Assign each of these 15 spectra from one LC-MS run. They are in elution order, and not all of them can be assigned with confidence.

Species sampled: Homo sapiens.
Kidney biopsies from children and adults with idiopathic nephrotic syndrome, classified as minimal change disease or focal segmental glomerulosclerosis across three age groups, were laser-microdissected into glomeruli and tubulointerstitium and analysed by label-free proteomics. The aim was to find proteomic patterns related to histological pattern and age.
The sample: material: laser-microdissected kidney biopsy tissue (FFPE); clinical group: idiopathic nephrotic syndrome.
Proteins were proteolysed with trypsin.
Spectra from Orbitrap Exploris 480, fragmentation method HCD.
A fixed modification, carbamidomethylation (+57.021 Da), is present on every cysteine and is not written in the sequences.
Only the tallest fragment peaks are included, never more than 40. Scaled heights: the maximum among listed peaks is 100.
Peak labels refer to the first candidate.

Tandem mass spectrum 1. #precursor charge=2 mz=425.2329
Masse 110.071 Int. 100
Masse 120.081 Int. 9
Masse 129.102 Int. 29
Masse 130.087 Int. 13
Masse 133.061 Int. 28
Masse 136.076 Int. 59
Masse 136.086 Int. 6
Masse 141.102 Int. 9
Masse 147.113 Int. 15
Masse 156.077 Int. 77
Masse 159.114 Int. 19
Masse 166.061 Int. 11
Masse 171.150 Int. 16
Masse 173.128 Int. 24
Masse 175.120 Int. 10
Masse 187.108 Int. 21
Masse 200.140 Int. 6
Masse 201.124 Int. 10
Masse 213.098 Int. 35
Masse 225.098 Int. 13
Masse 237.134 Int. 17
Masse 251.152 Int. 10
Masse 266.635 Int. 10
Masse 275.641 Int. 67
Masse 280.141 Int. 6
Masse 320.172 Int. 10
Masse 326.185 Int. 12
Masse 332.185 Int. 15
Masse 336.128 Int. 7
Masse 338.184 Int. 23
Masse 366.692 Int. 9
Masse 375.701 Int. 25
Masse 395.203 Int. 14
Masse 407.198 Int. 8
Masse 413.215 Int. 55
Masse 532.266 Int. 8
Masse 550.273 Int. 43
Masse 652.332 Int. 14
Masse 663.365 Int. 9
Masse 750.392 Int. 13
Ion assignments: 156.077 y1, 213.098 y2, 326.185 y3, 413.215 y4, 550.273 y5, 275.641 y5²⁺, 663.365 y6, 332.185 y6²⁺, 750.392 y7, 375.701 y7²⁺, 187.108 b2, 395.203 y4-H2O, 532.266 y5-H2O, 266.635 y5-H2O²⁺, 366.692 y7-H2O²⁺, 159.114 a2, 173.128 int SI-CO, 201.124 int SI, 225.098 int HS, 251.152 int IH, 320.172 int SIH-H2O, 338.184 int SIH, 110.071 immonium H
What it could be:
1) VSIHSLGH - 0.99
PTMs: none; Calculated mass: 848.4505 Da; Precursor mass error: +0.9 ppm; Share of listed intensity explained: 70%; Bond coverage: 7 of 7; Observed mass: 848.451 Da

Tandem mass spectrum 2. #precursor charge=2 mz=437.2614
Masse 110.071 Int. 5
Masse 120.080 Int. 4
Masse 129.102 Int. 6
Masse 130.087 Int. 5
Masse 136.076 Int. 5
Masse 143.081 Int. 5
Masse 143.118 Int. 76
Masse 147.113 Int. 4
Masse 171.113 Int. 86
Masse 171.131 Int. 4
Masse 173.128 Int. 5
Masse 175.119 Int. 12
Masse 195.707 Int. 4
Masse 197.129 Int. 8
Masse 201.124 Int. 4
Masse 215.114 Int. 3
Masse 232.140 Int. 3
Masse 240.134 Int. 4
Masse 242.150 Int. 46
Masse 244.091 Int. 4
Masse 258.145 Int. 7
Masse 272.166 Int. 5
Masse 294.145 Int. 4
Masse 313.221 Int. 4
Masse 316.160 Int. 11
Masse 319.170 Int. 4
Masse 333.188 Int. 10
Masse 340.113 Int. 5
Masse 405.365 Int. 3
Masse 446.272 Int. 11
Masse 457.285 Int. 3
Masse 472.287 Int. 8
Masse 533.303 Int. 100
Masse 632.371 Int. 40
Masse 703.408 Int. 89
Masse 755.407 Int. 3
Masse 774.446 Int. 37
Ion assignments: 175.119 y1, 232.140 y2, 333.188 y3, 446.272 y4, 533.303 y5, 632.371 y6, 703.408 y7, 774.446 y8, 171.113 b2, 242.150 b3, 215.114 y2-NH3, 316.160 y3-NH3, 143.118 a2, 143.081 int AA, 173.128 int SI-CO, 201.124 int SI, 240.134 int AVS-H2O, 258.145 int AVS
What it could be:
1) VAAVSITGR - 0.99
PTMs: none; Calculated mass: 872.5080 Da; Precursor mass error: +0.3 ppm; Share of listed intensity explained: 86%; Bond coverage: 8 of 8; Observed mass: 872.508 Da

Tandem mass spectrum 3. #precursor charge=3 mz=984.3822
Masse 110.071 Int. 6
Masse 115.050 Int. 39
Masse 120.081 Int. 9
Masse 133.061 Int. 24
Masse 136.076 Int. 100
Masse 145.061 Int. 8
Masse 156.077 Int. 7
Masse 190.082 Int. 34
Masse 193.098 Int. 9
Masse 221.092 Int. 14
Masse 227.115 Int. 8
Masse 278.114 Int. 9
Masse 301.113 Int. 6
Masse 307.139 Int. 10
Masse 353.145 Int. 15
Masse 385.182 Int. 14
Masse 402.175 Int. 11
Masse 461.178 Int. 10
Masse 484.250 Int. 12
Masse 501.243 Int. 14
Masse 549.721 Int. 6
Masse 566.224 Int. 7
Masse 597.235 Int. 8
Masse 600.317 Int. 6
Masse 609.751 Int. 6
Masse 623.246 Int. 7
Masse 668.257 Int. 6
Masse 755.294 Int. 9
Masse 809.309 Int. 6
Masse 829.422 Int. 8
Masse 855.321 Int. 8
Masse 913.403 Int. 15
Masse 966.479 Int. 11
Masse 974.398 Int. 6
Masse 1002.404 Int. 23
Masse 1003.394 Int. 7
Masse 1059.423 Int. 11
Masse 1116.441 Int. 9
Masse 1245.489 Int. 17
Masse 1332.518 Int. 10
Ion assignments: 133.061 y2, 190.082 y3, 353.145 y4, 668.257 y9, 755.294 y10, 115.050 b2, 597.235 b8, 1002.404 b13, 1059.423 b14, 1116.441 b15, 1245.489 b16, 623.246 b16²⁺, 1332.518 b17, 549.721 b15-H2O²⁺, 145.061 int GS, 193.098 int YG-CO, 221.092 int YG, 278.114 int YGG, 301.113 int GGGE, 110.071 immonium H, 120.081 immonium F, 136.076 immonium Y
What it could be:
1) GGSGGSHGGGSGFGGESGGSYGGGEEASGSGGGYGGG - 0.90
PTMs: none; Calculated mass: 2950.1258 Da; Precursor mass error: -0.4 ppm; Share of listed intensity explained: 70%; Bond coverage: 12 of 36; Observed mass: 2950.125 Da

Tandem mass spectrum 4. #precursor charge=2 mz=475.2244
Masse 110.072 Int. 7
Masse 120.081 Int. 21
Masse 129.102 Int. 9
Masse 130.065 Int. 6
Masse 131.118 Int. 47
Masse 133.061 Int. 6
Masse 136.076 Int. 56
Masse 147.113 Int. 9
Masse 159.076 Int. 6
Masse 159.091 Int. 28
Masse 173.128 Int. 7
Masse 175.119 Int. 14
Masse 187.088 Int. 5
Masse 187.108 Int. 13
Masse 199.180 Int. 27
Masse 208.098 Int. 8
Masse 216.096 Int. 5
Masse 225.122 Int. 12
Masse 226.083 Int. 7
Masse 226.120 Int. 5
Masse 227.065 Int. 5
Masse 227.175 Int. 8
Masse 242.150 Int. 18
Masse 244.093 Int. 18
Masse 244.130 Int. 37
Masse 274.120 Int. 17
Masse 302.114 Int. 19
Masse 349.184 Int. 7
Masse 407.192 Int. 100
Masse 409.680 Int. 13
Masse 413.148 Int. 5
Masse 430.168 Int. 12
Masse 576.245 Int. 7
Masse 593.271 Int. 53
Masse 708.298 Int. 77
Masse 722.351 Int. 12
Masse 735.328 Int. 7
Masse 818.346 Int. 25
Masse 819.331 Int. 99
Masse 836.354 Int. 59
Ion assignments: 147.113 y1, 244.130 y2, 407.192 y3, 593.271 y4, 708.298 y5, 836.354 y6, 242.150 b2, 129.102 y1-H2O, 226.120 y2-H2O, 576.245 y4-NH3, 818.346 y6-H2O, 819.331 y6-NH3, 409.680 y6-H2O²⁺, 225.122 b2-NH3, 216.096 int QD-CO, 244.093 int QD, 274.120 int DW-CO, 302.114 int DW, 430.168 int QDW, 136.076 immonium Y, 159.091 immonium W
What it could be:
1) IQDWYD(-18.01)K - 0.90
PTMs: dehydration on D6; Calculated mass: 948.4341 Da; Precursor mass error: +0.1 ppm; Share of listed intensity explained: 76%; Bond coverage: 6 of 6; Observed mass: 948.434 Da

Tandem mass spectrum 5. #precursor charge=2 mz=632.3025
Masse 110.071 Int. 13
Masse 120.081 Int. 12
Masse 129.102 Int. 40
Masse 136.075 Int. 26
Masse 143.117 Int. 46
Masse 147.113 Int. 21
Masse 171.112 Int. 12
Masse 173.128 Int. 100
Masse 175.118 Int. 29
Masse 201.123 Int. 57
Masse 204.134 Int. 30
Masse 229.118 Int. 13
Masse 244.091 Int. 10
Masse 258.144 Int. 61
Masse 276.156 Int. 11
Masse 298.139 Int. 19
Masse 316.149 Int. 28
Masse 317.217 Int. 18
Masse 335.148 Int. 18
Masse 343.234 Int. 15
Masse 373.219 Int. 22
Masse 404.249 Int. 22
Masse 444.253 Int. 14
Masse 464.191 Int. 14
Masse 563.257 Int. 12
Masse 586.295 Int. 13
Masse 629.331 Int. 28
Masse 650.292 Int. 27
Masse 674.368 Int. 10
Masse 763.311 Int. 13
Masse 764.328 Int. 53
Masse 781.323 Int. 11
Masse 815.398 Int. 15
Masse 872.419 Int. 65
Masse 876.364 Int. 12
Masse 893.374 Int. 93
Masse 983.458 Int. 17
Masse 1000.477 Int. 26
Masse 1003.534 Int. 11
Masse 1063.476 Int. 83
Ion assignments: 175.118 y1, 335.148 y2, 464.191 y3, 563.257 y4, 650.292 y5, 764.328 y6, 893.374 y7, 1063.476 y9, 201.123 b2, 258.144 b3, 173.128 a2, 143.117 int LG-CO, 171.112 int LG, 229.118 int VE, 244.091 int EN, 298.139 int SVE-H2O, 316.149 int SVE
What it could be:
1) SLGIENSVECR - 0.99
PTMs: only the fixed ones; Calculated mass: 1262.5925 Da; Precursor mass error: -1.6 ppm; Share of listed intensity explained: 59%; Bond coverage: 9 of 10; Observed mass: 1262.590 Da

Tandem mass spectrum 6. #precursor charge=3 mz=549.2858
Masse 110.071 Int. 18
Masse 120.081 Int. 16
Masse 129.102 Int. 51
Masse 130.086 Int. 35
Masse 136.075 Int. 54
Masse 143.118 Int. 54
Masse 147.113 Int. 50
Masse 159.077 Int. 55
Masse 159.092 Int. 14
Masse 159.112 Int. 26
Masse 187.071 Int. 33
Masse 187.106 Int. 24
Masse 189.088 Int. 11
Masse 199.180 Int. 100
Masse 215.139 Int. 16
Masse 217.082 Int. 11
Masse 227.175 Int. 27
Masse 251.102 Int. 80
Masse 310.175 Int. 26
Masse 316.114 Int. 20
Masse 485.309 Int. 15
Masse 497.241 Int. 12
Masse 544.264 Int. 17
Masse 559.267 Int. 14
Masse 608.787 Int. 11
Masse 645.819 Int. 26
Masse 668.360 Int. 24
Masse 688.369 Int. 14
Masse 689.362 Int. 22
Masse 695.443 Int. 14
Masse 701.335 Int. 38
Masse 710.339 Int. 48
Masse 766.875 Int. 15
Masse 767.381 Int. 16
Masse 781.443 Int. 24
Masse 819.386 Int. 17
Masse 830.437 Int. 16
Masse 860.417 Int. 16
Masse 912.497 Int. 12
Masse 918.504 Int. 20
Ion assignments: 147.113 y1, 668.360 y5, 781.443 y6, 918.504 y7, 645.819 y11²⁺, 710.339 y12²⁺, 766.875 y13²⁺, 227.175 b2, 129.102 y1-H2O, 130.086 y1-NH3, 701.335 y12-H2O²⁺, 199.180 a2, 159.077 int EG-CO, 187.071 int EG, 215.139 int LT, 316.114 int EGE, 110.071 immonium H, 136.075 immonium Y, 767.381 y13²⁺ iso1
What it could be:
1) LLEGEDAHLTQ(+0.98)YKK - 0.95
PTMs: deamidation on Q11; Calculated mass: 1644.8359 Da; Precursor mass error: -0.2 ppm; Share of listed intensity explained: 60%; Bond coverage: 7 of 13; Observed mass: 1644.836 Da

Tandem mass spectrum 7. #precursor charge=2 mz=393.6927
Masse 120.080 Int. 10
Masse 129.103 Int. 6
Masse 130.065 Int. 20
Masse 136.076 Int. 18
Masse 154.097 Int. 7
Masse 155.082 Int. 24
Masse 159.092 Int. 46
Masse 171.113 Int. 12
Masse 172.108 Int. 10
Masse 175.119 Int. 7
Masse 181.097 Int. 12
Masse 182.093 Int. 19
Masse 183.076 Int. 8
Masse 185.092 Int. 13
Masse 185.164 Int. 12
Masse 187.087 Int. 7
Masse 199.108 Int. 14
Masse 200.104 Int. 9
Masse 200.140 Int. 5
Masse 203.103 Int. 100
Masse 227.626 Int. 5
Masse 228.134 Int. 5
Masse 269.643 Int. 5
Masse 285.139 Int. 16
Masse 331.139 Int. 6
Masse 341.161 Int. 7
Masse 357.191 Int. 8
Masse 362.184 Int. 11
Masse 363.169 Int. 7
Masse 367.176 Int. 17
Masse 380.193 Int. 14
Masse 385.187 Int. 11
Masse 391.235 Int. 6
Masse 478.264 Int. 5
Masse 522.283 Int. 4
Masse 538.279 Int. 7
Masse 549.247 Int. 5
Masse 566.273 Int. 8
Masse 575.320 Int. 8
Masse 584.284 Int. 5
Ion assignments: -
What it could be: unidentified
Observed mass: 785.371 Da

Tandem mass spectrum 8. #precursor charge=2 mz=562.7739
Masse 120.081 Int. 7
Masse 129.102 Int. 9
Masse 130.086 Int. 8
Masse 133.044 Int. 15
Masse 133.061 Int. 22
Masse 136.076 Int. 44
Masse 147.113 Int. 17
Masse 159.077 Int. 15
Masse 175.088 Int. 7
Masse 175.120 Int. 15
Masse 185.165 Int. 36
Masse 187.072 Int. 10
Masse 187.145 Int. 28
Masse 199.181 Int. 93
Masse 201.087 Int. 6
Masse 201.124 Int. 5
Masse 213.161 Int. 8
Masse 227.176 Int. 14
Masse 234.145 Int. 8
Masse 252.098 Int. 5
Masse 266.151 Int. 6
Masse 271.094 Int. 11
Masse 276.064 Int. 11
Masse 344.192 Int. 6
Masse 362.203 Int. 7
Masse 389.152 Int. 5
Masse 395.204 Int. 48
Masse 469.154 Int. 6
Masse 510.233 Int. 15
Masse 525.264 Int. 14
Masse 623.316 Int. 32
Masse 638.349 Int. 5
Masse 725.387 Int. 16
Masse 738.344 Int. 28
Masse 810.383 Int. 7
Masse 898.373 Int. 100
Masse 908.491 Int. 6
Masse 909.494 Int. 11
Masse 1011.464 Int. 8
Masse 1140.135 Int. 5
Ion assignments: 175.120 y1, 395.204 y3, 510.233 y4, 623.316 y5, 738.344 y6, 898.373 y7, 1011.464 y8, 227.176 b2, 199.181 a2, 276.064 int CD, 389.152 int ICD, 133.044 immonium C(cam), 136.076 immonium Y
What it could be:
1) LICDIDGYR - 0.99
PTMs: only the fixed ones; Calculated mass: 1123.5332 Da; Precursor mass error: +0.0 ppm; Share of listed intensity explained: 59%; Bond coverage: 7 of 8; Observed mass: 1123.533 Da

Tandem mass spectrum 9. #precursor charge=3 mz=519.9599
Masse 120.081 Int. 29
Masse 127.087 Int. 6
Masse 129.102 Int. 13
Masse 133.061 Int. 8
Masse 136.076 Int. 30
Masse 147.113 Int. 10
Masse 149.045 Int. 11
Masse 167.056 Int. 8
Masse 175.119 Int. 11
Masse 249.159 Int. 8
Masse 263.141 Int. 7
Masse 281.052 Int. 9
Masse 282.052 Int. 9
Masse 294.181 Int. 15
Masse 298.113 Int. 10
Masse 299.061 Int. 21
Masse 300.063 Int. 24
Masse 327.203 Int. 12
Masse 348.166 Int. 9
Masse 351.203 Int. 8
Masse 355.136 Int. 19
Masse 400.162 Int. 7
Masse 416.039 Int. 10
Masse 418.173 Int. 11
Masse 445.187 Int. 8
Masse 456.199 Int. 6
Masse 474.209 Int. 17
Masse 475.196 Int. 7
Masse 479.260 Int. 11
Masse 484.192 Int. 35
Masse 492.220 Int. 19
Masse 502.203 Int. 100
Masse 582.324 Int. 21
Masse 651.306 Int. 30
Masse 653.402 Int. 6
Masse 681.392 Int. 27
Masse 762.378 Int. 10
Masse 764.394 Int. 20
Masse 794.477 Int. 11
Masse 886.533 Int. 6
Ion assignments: 147.113 y1, 294.181 y2, 351.203 y3, 479.260 y5, 651.306 y7, 764.394 y8, 582.324 b5, 681.392 b6, 794.477 b7, 129.102 y1-H2O, 653.402 a6, 327.203 int NVL, 120.081 immonium F
What it could be:
1) VPK(+14.02)ENVLIGDGAGFK - 0.50
2) VPKE(+14.02)NVLIGDGAGFK - 0.35
The fragments leave the site open.
Observed mass: 1556.858 Da

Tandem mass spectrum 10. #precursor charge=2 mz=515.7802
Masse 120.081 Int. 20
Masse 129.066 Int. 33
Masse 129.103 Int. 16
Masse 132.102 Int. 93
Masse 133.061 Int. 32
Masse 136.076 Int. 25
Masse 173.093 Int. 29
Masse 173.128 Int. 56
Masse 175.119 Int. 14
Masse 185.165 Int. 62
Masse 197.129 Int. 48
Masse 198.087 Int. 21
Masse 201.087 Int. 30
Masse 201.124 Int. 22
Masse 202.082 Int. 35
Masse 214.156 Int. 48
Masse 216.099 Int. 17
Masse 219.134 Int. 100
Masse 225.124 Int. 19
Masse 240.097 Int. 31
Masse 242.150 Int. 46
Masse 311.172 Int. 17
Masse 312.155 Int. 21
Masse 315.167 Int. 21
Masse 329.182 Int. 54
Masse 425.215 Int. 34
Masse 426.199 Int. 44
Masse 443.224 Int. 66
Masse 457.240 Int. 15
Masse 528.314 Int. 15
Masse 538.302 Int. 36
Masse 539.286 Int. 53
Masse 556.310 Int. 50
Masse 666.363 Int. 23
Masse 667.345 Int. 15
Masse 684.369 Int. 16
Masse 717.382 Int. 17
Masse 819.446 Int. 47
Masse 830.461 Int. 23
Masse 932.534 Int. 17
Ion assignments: 132.102 y1, 219.134 y2, 242.150 b2, 329.182 b3, 443.224 b4, 556.310 b5, 684.369 b6, 201.124 y2-H2O, 457.240 y4-H2O, 225.124 b2-NH3, 311.172 b3-H2O, 312.155 b3-NH3, 425.215 b4-H2O, 426.199 b4-NH3, 538.302 b5-H2O, 539.286 b5-NH3, 666.363 b6-H2O, 667.345 b6-NH3, 214.156 a2, 528.314 a5, 198.087 int QS-H2O, 202.082 int SN, 216.099 int QS, 315.167 int ISN
What it could be:
1) QISNLQQSI - 0.99
PTMs: none; Calculated mass: 1029.5455 Da; Precursor mass error: +0.4 ppm; Share of listed intensity explained: 64%; Bond coverage: 7 of 8; Observed mass: 1029.546 Da

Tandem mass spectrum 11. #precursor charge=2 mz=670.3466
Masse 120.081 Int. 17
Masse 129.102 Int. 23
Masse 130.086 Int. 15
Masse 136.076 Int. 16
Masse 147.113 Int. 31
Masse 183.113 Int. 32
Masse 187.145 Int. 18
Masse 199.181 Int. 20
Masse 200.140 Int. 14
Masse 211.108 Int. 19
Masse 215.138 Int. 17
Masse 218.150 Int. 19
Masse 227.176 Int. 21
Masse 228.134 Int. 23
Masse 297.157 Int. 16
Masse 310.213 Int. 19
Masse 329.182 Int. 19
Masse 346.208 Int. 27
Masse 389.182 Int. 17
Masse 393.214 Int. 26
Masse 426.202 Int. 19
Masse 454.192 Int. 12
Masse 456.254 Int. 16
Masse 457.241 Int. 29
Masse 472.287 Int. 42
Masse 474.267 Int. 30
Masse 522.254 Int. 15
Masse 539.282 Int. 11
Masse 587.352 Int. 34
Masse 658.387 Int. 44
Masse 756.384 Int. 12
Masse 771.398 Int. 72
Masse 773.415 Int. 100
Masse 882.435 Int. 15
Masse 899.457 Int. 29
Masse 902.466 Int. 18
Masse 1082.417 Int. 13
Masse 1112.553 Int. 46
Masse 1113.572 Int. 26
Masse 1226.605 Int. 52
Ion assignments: 147.113 y1, 218.150 y2, 346.208 y3, 474.267 y4, 587.352 y5, 658.387 y6, 773.415 y7, 1112.553 y10, 1226.605 y11, 228.134 b2, 129.102 y1-H2O, 130.086 y1-NH3, 329.182 y3-NH3, 456.254 y4-H2O, 457.241 y4-NH3, 756.384 y7-NH3, 211.108 b2-NH3, 200.140 a2, 297.157 a3, 454.192 int ND(-18.01)LE
What it could be:
1) LND(-18.01)LEDALQQAK - 0.85
PTMs: dehydration on D3; Calculated mass: 1338.6779 Da; Precursor mass error: +0.5 ppm; Share of listed intensity explained: 56%; Bond coverage: 9 of 11; Observed mass: 1338.679 Da

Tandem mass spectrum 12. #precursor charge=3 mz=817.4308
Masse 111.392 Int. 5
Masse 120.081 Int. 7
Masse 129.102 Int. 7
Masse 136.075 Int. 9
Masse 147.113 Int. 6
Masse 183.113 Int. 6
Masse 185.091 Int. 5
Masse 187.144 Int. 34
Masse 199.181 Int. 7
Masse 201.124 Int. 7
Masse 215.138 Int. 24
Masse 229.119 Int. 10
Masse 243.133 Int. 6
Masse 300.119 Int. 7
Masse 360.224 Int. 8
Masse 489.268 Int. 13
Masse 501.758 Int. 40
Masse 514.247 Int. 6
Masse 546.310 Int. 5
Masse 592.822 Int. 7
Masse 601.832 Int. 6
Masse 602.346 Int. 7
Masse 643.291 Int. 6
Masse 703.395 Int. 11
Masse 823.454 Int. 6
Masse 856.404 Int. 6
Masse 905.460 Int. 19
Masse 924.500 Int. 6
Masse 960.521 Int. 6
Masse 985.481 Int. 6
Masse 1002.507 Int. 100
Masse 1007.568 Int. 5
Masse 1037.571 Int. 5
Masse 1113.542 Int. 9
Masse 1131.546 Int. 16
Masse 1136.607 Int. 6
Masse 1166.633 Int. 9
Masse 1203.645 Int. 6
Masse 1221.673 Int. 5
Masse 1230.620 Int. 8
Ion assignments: 147.113 y1, 360.224 y3, 489.268 y4, 602.346 y5, 703.395 y6, 905.460 y8, 1002.507 y9, 501.758 y9²⁺, 1131.546 y10, 1230.620 y11, 215.138 b2, 546.310 b9²⁺, 129.102 y1-H2O, 985.481 y9-NH3, 1113.542 y10-H2O, 960.521 b8-H2O, 1203.645 b10-NH3, 601.832 b10-H2O²⁺, 187.144 a2, 185.091 int PS, 201.124 int EV-CO, 229.119 int EV, 243.133 int LE, 300.119 int PSD, 514.247 int PSDTI, 643.291 int PSDTIE
What it could be:
1) TLTGK(+162.05)TITLEVEPSDTIENVK - 0.90
PTMs: a hexose on K5; Calculated mass: 2449.2687 Da; Precursor mass error: +0.8 ppm; Share of listed intensity explained: 81%; Bond coverage: 11 of 20; Observed mass: 2449.271 Da

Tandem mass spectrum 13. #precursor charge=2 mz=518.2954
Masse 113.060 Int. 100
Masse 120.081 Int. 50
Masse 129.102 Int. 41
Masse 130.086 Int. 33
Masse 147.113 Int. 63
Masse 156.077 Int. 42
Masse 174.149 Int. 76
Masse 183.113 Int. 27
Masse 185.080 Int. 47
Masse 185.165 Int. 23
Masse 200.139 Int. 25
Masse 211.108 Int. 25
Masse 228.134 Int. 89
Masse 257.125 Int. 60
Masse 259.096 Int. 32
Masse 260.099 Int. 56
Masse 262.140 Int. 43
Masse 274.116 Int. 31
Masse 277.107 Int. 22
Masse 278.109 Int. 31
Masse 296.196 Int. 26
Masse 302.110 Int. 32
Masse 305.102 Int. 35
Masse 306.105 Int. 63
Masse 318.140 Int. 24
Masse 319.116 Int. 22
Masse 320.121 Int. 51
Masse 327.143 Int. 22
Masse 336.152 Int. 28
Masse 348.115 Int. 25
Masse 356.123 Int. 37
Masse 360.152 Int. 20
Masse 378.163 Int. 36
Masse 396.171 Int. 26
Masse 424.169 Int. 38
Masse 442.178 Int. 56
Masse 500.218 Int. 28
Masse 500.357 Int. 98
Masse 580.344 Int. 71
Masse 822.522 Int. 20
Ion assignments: 156.077 y1, 257.125 y2, 580.344 y5, 228.134 b2, 211.108 b2-NH3, 200.139 a2
What it could be:
1) LNLDPLITH - 0.98
PTMs: none; Calculated mass: 1034.5760 Da; Precursor mass error: +0.2 ppm; Share of listed intensity explained: 19%; Bond coverage: 4 of 8; Observed mass: 1034.576 Da

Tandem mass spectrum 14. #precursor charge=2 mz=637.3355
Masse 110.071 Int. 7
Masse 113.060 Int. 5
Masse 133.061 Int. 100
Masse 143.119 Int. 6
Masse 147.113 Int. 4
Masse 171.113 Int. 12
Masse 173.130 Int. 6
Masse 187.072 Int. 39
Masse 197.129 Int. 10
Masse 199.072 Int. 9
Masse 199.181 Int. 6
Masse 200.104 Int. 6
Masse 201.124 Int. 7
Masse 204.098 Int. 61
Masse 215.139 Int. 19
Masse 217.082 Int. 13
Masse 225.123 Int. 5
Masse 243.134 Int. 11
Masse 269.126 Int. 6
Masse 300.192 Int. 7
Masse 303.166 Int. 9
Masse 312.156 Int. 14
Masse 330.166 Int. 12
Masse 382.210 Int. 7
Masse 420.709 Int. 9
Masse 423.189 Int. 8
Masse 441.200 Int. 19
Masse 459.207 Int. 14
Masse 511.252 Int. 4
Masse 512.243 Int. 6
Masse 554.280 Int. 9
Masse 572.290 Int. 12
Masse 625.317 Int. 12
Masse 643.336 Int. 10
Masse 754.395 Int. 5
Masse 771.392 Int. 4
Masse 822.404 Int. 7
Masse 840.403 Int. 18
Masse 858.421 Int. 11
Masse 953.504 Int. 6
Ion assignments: 133.061 y1, 204.098 y2, 303.166 y3, 243.134 b2, 330.166 b3, 459.207 b4, 572.290 b5, 643.336 b6, 771.392 b7, 858.421 b8, 187.072 y2-NH3, 225.123 b2-H2O, 312.156 b3-H2O, 441.200 b4-H2O, 554.280 b5-H2O, 625.317 b6-H2O, 840.403 b8-H2O, 215.139 a2, 143.119 int VA-CO, 171.113 int VA, 173.130 int LS-CO, 199.072 int SE-H2O, 200.104 int AQ, 201.124 int LS, 217.082 int SE, 300.192 int SIV
What it could be:
1) ELSEIAQSIVAN - 0.99
PTMs: none; Calculated mass: 1272.6561 Da; Precursor mass error: +0.2 ppm; Share of listed intensity explained: 83%; Bond coverage: 10 of 11; Observed mass: 1272.656 Da

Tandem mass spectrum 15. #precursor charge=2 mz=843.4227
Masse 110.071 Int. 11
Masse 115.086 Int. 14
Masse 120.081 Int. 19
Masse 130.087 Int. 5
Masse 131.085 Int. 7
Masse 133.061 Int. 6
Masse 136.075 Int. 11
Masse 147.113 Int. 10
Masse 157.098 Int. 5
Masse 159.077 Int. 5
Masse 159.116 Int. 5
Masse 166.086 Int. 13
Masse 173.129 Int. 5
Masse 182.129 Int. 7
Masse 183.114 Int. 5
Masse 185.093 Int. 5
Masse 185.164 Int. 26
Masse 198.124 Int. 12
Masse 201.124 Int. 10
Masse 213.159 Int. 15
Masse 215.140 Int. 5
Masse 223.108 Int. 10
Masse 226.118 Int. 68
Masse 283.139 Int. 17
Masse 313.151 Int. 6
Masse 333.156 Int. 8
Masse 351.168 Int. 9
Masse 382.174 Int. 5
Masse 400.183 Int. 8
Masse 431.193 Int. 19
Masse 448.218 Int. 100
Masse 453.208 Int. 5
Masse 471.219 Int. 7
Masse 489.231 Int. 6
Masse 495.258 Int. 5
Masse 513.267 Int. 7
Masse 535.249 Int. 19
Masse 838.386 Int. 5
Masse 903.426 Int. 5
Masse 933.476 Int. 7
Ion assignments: 166.086 y1, 223.108 y2, 351.168 y3, 448.218 y4, 535.249 y5, 213.159 b2, 333.156 y3-H2O, 431.193 y4-NH3, 513.267 b6-H2O, 185.164 a2, 157.098 int SP-CO, 159.077 int AS, 173.129 int IS-CO, 183.114 int IS-H2O, 185.093 int SP, 198.124 int PQ-CO, 201.124 int IS, 226.118 int PQ, 283.139 int PQG, 313.151 int SPQ, 120.081 immonium F, 136.075 immonium Y
What it could be:
1) VISSGSVASYVTSPQGF - 0.90
PTMs: none; Calculated mass: 1684.8308 Da; Precursor mass error: +0.0 ppm; Share of listed intensity explained: 76%; Bond coverage: 6 of 16; Observed mass: 1684.831 Da